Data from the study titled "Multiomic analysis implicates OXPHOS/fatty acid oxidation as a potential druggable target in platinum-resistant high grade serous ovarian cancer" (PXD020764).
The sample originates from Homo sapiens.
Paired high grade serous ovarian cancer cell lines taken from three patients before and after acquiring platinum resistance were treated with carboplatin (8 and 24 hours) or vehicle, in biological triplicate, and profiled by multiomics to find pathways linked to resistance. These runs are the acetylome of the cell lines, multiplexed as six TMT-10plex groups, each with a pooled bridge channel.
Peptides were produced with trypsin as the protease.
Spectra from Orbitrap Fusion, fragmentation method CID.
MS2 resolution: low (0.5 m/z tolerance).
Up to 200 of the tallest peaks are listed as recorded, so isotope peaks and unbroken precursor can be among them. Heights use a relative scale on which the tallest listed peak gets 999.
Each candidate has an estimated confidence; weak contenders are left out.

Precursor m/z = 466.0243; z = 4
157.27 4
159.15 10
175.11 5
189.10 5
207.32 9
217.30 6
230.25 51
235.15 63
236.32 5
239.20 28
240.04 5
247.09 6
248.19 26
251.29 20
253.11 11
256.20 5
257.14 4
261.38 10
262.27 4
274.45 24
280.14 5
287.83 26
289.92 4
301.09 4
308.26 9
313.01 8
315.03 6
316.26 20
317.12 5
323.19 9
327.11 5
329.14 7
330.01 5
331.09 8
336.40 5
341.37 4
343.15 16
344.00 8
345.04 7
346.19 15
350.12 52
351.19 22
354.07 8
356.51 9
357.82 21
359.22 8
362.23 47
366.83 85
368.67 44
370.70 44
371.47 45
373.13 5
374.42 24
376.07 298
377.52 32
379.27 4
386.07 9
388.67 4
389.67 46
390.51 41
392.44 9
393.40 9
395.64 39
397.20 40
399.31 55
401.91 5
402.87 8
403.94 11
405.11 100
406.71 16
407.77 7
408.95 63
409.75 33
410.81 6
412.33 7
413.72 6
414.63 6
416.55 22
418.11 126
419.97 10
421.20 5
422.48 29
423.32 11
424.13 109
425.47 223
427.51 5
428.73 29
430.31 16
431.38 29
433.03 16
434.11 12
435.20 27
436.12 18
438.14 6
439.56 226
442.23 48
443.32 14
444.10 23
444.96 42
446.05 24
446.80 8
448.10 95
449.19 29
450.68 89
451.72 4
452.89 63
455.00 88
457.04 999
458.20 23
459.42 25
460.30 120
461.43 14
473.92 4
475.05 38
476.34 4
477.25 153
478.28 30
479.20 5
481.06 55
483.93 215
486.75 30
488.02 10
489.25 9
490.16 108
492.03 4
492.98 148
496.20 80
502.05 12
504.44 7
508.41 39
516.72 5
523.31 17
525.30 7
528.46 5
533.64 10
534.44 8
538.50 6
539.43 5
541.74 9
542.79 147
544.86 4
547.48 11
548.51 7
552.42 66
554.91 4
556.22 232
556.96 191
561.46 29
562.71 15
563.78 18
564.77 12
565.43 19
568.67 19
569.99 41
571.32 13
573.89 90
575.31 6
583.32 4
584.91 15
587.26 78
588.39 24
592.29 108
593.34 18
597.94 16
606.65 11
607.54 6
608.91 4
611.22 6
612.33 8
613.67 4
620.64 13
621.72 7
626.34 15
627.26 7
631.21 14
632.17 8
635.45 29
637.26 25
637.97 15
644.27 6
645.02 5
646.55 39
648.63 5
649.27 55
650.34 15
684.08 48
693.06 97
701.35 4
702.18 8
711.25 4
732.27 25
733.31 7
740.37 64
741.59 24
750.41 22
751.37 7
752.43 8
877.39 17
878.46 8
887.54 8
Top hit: (+229.16)-IVQK(+42.01)HPHTGDTK(+229.16) 0.99
Formula: C77[13C]8H139N21[15N]2O23; Calculated monoisotopic mass: 1860.0623 Da; Matched intensity: 30%; Bonds covered: 8 of 11; Source protein: Death-associated protein 1 (DAP, P51397); Protein positions: 26-37; Organism: Homo sapiens; Residues the ladder does not order: I1-V2, Q3-K4, P6-H7
Annotation: y1 at 376.07; b7++ at 556.22; b5++ at 439.56; y7-H2O++ at 483.93; y2 at 477.25; y7++ at 492.98; y2-NH3 at 460.30; b9+++ or b2-H2O at 424.13; y3 at 592.29; b8+++ at 405.11; b10++ at 693.06; b11+++ at 496.20; b4 at 740.37; y4 at 649.27; b2 at 442.23; y2 isotope at 478.28; y5 at 750.41; y3 isotope at 593.34; y4 isotope at 650.34; b2 isotope at 443.32; y2-NH3 isotope at 461.43; y5 isotope at 751.37